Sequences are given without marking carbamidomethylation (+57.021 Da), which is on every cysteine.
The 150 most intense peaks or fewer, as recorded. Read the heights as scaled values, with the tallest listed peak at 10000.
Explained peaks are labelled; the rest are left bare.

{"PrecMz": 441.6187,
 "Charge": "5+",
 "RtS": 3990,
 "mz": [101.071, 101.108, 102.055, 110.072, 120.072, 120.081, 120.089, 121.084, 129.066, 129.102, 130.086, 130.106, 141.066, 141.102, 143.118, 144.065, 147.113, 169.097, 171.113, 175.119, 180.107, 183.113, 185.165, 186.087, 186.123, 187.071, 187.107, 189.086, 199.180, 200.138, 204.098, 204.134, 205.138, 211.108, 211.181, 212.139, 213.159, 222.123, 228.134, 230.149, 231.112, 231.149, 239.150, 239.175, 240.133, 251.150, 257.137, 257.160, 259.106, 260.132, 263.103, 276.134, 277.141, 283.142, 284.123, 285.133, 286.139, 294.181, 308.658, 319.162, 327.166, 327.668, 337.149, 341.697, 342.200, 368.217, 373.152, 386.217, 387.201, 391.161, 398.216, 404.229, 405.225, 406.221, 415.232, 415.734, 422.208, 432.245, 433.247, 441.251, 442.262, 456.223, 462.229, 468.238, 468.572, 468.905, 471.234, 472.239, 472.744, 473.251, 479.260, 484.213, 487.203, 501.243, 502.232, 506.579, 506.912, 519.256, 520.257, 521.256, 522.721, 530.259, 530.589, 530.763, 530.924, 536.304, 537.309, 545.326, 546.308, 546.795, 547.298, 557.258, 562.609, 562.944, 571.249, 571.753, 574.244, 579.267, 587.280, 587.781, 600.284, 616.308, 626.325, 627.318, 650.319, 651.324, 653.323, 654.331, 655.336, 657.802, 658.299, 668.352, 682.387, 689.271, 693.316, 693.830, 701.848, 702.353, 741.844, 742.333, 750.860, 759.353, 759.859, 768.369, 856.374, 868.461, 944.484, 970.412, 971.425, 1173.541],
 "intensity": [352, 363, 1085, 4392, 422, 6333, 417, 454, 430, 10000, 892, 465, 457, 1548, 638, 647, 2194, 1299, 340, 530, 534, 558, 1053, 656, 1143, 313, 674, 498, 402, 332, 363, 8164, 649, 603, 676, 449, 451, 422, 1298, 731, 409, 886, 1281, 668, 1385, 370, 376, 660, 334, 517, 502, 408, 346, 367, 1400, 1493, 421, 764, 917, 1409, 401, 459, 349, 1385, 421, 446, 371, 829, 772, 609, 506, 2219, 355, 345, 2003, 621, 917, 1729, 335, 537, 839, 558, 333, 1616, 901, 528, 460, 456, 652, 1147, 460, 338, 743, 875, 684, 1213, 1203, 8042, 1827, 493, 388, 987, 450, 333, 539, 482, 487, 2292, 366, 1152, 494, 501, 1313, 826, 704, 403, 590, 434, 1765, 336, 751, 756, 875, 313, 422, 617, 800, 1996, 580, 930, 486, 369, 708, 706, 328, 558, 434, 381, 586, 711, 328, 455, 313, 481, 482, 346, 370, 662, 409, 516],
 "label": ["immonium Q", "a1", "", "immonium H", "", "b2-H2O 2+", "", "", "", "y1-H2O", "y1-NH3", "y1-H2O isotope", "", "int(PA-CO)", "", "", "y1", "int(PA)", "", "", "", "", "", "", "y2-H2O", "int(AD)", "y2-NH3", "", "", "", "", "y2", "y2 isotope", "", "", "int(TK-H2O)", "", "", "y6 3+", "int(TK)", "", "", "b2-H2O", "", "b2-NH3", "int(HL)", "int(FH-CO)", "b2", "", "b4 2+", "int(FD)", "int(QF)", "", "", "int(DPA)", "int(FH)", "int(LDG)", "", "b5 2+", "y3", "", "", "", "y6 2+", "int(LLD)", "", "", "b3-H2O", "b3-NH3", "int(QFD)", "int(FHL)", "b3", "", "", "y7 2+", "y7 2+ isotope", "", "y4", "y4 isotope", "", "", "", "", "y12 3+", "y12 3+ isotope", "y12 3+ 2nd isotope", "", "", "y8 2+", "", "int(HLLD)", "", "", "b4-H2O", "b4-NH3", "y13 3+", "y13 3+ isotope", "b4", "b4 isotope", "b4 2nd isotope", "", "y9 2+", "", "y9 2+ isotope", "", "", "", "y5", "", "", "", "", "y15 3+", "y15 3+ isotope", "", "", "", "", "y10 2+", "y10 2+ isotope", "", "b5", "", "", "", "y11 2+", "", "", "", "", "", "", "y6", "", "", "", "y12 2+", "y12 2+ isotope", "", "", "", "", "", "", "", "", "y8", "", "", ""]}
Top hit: KQFDPADTKNDDFHLLDGK
Estimated probability: 99%
PTMs: none | Formula: C97H146N26O33 | Calculated mass: 2203.0546 Da | Precursor error: +1.2 ppm | Intensity explained: 67% | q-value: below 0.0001 | Precursor neutral mass: 2203.057 Da

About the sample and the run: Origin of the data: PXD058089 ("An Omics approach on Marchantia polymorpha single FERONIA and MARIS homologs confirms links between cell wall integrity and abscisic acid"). Species sampled: Marchantia polymorpha. Conditions of this sample: run type: fraction series; material: thallus with rhizoids; pooled conditions: Tak-1, Tak-2, Mpfer-1, Mpmri-1; extract: strong cation exchange fractionation; fraction: SCX fraction 8. The peptides result from digestion with trypsin. Data were collected with HCD fragmentation on Q Exactive Plus.